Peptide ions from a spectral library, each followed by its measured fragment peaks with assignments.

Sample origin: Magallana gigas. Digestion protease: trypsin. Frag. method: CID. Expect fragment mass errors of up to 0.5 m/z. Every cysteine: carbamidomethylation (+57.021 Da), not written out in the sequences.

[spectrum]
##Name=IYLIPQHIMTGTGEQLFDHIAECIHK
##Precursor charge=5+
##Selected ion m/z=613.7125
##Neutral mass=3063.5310
ion 199.27: 3
ion 227.20: 3
ion 244.19: 4
ion 249.21: 9 "a2"
ion 277.20: 11 "b2"
ion 390.28: 6 "b3"
ion 461.54: 4
ion 475.30: 2
ion 476.40: 2
ion 498.57: 5
ion 499.35: 2
ion 503.41: 3 "b4"
ion 504.49: 3
ion 507.03: 2
ion 512.82: 3
ion 513.94: 2
ion 518.61: 2
ion 541.56: 2
ion 548.01: 2
ion 560.77: 2
ion 561.60: 2
ion 562.32: 3
ion 566.42: 3
ion 568.39: 2
ion 569.55: 2
ion 572.39: 2
ion 575.50: 2
ion 580.46: 8
ion 581.07: 6
ion 581.99: 2
ion 585.62: 3
ion 588.24: 2
ion 591.08: 2
ion 591.92: 2
ion 593.09: 2
ion 593.76: 2
ion 595.47: 4
ion 596.44: 9
ion 597.41: 3
ion 599.61: 2
ion 601.09: 2
ion 602.23: 5
ion 603.21: 3
ion 604.69: 3
ion 605.40: 4
ion 606.46: 3
ion 631.18: 2
ion 632.69: 3
ion 635.46: 14 "y10(2+)"
ion 636.84: 12
ion 637.51: 8
ion 641.68: 76
ion 644.21: 2
ion 647.16: 3
ion 653.01: 2
ion 660.36: 2
ion 665.15: 3
ion 665.97: 2
ion 669.10: 2
ion 670.12: 29
ion 675.97: 2
ion 685.70: 2
ion 689.23: 4
ion 691.24: 2
ion 691.97: 9 "y11(2+)"
ion 693.28: 6
ion 693.96: 4
ion 696.47: 4
ion 697.42: 4
ion 698.26: 54
ion 699.51: 2
ion 706.04: 2
ion 708.11: 4
ion 709.45: 2
ion 719.55: 2
ion 721.51: 2
ion 730.05: 2
ion 730.78: 2
ion 734.34: 4
ion 735.43: 3
ion 736.38: 2
ion 739.19: 15 "y6-18"
ion 739.98: 2
ion 756.00: 8
ion 757.05: 3
ion 778.27: 3
ion 806.05: 2
ion 821.33: 2
ion 822.05: 5
ion 833.15: 3
ion 841.73: 2
ion 842.74: 3
ion 843.75: 2
ion 849.06: 16 "y14(2+)"
ion 849.96: 3
ion 855.08: 100 "y22(3+)"
ion 855.88: 22
ion 870.22: 2
ion 892.77: 2
ion 978.68: 2
Certainty: 0.99

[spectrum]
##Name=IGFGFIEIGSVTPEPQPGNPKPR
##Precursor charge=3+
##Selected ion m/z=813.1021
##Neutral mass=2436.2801
ion 383.43: 8
ion 458.26: 7
ion 494.31: 8 "a5"
ion 495.66: 19
ion 496.45: 9
ion 522.29: 11 "b5"
ion 571.33: 13
ion 576.40: 8
ion 607.50: 8
ion 608.74: 18 "y11(2+)"
ion 609.55: 17
ion 635.49: 11 "b6"
ion 639.06: 7
ion 659.63: 39 "y12(2+)"
ion 663.63: 12
ion 668.38: 25 "y6"
ion 709.15: 9 "y13(2+)"
ion 711.63: 8
ion 715.41: 8 "b14-18(2+)"
ion 720.02: 14
ion 737.39: 8
ion 752.66: 32 "y14(2+)"
ion 753.59: 8
ion 756.80: 26
ion 762.57: 8
ion 763.51: 8
ion 764.47: 17 "b7"
ion 765.47: 53 "y7"
ion 766.48: 21 "y7 M+1"
ion 772.61: 9
ion 775.35: 13
ion 778.53: 8
ion 780.03: 11
ion 781.19: 88 "y15(2+)"
ion 782.15: 25
ion 786.41: 10
ion 787.49: 11
ion 794.64: 8
ion 795.51: 9
ion 796.32: 15
ion 798.61: 7
ion 801.20: 29
ion 801.98: 33
ion 804.02: 9
ion 804.64: 9
ion 829.02: 8
ion 837.73: 41 "y16(2+)"
ion 838.70: 15
ion 857.56: 7
ion 868.18: 16
ion 877.34: 25 "b8"
ion 878.40: 20
ion 879.51: 8
ion 882.47: 7
ion 883.49: 10
ion 886.27: 25
ion 893.68: 10
ion 895.35: 16
ion 896.53: 7
ion 902.21: 81 "y17(2+)"
ion 903.12: 23
ion 916.32: 8
ion 918.61: 7
ion 920.86: 8
ion 936.99: 7
ion 937.80: 8
ion 945.80: 14
ion 946.66: 26
ion 947.61: 8
ion 958.77: 100 "y18(2+)"
ion 959.66: 27
ion 971.62: 9
ion 982.57: 26
ion 983.55: 8
ion 990.48: 15 "y9"
ion 991.61: 10 "y9 M+1"
ion 995.67: 8
ion 1032.27: 28 "y19(2+)"
ion 1033.08: 21
ion 1038.88: 7
ion 1039.75: 8
ion 1055.63: 43
ion 1056.66: 22
ion 1060.82: 68 "y20(2+)"
ion 1061.69: 35
ion 1078.70: 7
ion 1079.56: 7
ion 1082.18: 12
ion 1090.32: 7
ion 1095.60: 12
ion 1096.68: 8
ion 1102.83: 12
ion 1103.79: 9
ion 1120.52: 11 "b11"
ion 1134.35: 24 "y21(2+)"
ion 1135.38: 14
ion 1137.71: 7
ion 1146.84: 11
ion 1162.84: 36 "y22(2+)"
ion 1163.66: 17
Certainty: 0.99

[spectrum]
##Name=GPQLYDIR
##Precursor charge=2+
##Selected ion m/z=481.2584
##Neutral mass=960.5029
ion 175.13: 10 "y1"
ion 227.24: 5
ion 283.22: 16 "b3"
ion 288.28: 59 "y2"
ion 293.21: 5
ion 306.27: 9
ion 311.25: 6
ion 366.57: 6
ion 368.36: 12
ion 375.31: 5
ion 380.32: 7
ion 395.57: 42
ion 396.31: 31 "b4"
ion 403.33: 19 "y3"
ion 404.36: 13
ion 410.39: 5
ion 418.35: 6
ion 424.58: 6
ion 430.41: 5
ion 436.53: 6
ion 437.19: 14
ion 442.50: 5
ion 445.40: 5
ion 446.23: 8
ion 447.33: 6
ion 448.16: 7
ion 450.40: 8
ion 452.22: 5
ion 453.09: 19
ion 454.80: 10
ion 456.18: 11
ion 458.44: 7
ion 459.39: 6
ion 460.36: 7
ion 462.44: 12
ion 463.37: 39
ion 464.32: 8
ion 465.90: 7
ion 466.82: 8
ion 467.51: 5
ion 469.38: 23
ion 471.63: 38
ion 472.53: 63 "p-18(2+)"
ion 473.63: 6
ion 474.64: 14
ion 503.42: 5
ion 519.26: 6
ion 522.75: 26
ion 524.36: 8
ion 532.40: 5
ion 538.34: 12
ion 539.02: 10
ion 542.33: 5 "b5-17"
ion 549.33: 5 "y4-17"
ion 550.26: 7
ion 551.31: 7
ion 555.29: 10
ion 559.59: 40
ion 560.31: 19
ion 564.61: 5
ion 566.09: 100
ion 567.13: 14
ion 569.35: 5
ion 575.95: 11
ion 576.92: 5
ion 581.55: 15
ion 582.51: 16
ion 583.47: 5
ion 585.32: 5
ion 593.23: 5
ion 597.94: 28
ion 598.96: 8
ion 600.04: 5
ion 603.65: 27
ion 604.39: 8
ion 605.55: 8
ion 606.65: 15
ion 607.48: 15
ion 608.53: 5
ion 618.33: 5
ion 627.42: 5
ion 642.45: 5
ion 648.39: 6
ion 649.29: 7
ion 650.36: 9
ion 656.32: 11 "b6-18"
ion 657.31: 6
ion 668.44: 6
ion 671.58: 5
ion 673.43: 10
ion 674.37: 47 "b6"
ion 675.39: 9 "b6 M+1"
ion 679.39: 50 "y5"
ion 680.39: 11 "y5 M+1"
ion 769.35: 5
ion 787.40: 6 "b7"
ion 788.45: 6
ion 789.34: 9
ion 790.47: 10 "y6-17"
ion 807.46: 14 "y6"
Certainty: 0.99

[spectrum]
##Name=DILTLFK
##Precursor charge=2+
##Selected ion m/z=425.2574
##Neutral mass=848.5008
ion 156.13: 1
ion 201.12: 36 "a2"
ion 229.15: 24 "b2"
ion 294.26: 2 "y2"
ion 312.23: 1
ion 324.29: 2
ion 342.30: 4 "b3"
ion 367.55: 1
ion 397.30: 2
ion 407.33: 8 "y3"
ion 408.23: 2 "y3 M+1"
ion 416.32: 16 "p-18(2+)"
ion 443.28: 1 "b4"
ion 508.28: 12 "y4"
ion 523.01: 3
ion 538.22: 2
ion 621.39: 100 "y5"
ion 622.38: 8 "y5 M+1"
ion 703.41: 2 "b6"
Certainty: 0.90
Alternative assignments: DLLTLFK (prob. 0.05)